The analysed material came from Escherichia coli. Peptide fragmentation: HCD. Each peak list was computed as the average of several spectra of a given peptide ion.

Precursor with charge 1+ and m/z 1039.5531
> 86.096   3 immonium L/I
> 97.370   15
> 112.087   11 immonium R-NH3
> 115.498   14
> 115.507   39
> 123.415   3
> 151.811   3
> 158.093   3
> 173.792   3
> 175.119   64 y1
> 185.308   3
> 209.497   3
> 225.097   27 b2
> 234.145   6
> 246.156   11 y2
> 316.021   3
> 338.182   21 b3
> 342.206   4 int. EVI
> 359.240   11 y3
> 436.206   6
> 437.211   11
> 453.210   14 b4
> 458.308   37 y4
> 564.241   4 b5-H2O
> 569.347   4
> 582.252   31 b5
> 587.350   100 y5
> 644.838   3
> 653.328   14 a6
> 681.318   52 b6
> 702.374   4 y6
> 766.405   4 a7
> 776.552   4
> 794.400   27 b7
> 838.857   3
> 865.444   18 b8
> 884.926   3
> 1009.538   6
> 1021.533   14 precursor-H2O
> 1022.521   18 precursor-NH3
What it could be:
- SHLDEVIAR (prob. 0.99)
Chemical formula: C44H74N14O15 | Calculated mass: 1038.5458 Da | Explained intensity: 78% | Backbone bonds with an ion: 7 of 8 | From protein: Uncharacterized protein YdcY (ydcY, P64455) | Location: 2-10 | Residues whose order the peaks leave open: S1-H2